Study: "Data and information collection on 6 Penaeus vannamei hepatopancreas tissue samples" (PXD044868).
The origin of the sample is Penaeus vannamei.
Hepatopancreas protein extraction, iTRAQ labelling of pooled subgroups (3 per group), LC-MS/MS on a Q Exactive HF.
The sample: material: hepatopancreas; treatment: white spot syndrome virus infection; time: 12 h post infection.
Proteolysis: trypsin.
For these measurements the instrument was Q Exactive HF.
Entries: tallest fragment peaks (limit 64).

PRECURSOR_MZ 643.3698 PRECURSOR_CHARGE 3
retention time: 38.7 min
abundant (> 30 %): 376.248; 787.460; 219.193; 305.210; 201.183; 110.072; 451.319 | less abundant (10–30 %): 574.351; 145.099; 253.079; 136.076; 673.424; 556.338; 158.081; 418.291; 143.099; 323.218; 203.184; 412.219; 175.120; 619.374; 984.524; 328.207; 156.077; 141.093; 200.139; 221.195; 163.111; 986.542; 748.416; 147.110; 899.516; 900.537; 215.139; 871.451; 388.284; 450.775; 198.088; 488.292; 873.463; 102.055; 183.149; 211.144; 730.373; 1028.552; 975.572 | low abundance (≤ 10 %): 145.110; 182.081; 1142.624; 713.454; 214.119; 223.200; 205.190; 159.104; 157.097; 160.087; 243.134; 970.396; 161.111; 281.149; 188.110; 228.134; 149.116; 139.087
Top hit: (itraq8)-APTVNIEADK(itraq8)VY
Conf.: 0.99
Modifications: an iTRAQ 8-plex tag on the N-terminus and an iTRAQ 8-plex tag on K10 | Elemental formula: C73[13C]14H142N20[15N]2O26 | Calculated monoisotopic mass: 1927.0876 Da | Backbone bonds with an ion: 9 of 11 | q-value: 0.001 | Protein: p23 (G8EEE0) | Residues: 31-42 | Organism: Penaeus vannamei | Precursor neutral mass: 1927.088 Da | Peptide ends: one end was not made by the enzyme
Peaks accounted for: 102.055 [imm(E)] | 136.076 [imm(Y)] | 182.081 [y1] | 281.149 [y2] | 305.210 [intact tag] | 376.248 [b1] | 412.219 [internal-PTVN] | 556.338 [b3-H2O] | 574.351 [b3] | 619.374 [internal-ADK(itraq8)] | 673.424 [b4] | 713.454 [y3] | 748.416 [internal-EADK(itraq8)] | 787.460 [b5] | 899.516 [y5] | 900.537 [b6] | 1028.552 [y6]